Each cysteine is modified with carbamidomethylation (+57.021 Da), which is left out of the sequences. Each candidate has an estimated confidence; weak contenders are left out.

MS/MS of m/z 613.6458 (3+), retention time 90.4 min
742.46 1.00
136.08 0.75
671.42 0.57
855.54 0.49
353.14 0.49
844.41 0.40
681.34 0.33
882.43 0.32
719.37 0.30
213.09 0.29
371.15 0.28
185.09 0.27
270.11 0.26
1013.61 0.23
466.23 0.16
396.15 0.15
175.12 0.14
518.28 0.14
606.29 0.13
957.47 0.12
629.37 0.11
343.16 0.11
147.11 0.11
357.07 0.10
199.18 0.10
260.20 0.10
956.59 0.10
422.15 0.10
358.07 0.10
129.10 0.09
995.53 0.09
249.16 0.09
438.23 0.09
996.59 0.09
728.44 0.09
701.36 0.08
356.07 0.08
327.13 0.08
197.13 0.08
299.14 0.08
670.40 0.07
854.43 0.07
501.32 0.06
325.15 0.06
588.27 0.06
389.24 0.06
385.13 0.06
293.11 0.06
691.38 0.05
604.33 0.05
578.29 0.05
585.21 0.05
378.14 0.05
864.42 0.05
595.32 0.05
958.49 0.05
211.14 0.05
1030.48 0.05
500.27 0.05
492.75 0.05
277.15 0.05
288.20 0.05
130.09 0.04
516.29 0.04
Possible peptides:
- EEHPLLYLYYEELK (0.99)
Elemental formula: C88H127N17O26
Calculated mass: 1837.9138 Da
Precursor error: +1.0 ppm
Share of listed intensity explained: 34%
Bond coverage: 10 of 13
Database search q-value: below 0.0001
From protein: Sulfotransferase 1B1 (Sult1b1, Q9QWG7)
Residues: 185-198
Precursor neutral mass: 1837.916 Da
Residues whose order the peaks leave open: E1-H3, P4-L5
Annotated peaks:
136.08,Imm-Y
844.41,y6
681.34,y5
882.43,b7
719.37,b6
396.15,b3
518.28,y4
606.29,b5
147.11,y1
260.20,y2
422.15,internal YEE
129.10,y1-H2O
701.36,b6-H2O
389.24,y3
578.29,a5
585.21,internal YYEE
378.14,b3-H2O
864.42,b7-H2O
500.27,y4-H2O
130.09,y1-NH3

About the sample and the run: The biological source of the sample is Mus musculus. The proteins underwent trypsin digestion. Frag. method: HCD.